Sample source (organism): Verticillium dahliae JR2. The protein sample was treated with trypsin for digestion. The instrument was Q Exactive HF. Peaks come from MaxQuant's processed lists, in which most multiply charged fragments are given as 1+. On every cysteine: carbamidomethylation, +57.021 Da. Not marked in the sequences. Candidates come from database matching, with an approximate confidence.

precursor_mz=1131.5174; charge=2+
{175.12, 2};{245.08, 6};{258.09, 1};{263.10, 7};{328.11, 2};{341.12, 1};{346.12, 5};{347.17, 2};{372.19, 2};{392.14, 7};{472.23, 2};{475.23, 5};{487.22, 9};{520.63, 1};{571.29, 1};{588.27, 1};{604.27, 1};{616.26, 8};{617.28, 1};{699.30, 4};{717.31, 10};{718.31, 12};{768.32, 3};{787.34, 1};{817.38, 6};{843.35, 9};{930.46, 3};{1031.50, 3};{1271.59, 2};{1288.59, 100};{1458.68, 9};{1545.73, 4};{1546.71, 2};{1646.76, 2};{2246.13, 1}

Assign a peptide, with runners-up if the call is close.
- [Gln->pyro-Glu]-QIFDETSGLPCTLVNEGAGDR: 0.99

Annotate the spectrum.
ion	m/z
y1	175.12
y3	347.17
y5	475.23
y6	604.27
y7	718.31
y8	817.38
y9	930.46
y10	1031.50
y12	1288.59
y14	1458.68
y15	1545.73
y16	1646.76
b3	372.19
b4	487.22
b5	616.26
b6	717.31
y12-NH3	1271.59
b6-H2O	699.30
b8-H2O	843.35
a5	588.27
int(DE)	245.08
int(PC)	258.09
int(FD)	263.10
int(DET-H2O)	328.11
int(DET)	346.12
int(FDE)	392.14
int(PCTLV)	571.29

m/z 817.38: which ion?
The peak at m/z 817.38 comes from y8, that is, the last 8 residues (VNEGAGDR), charge 1+.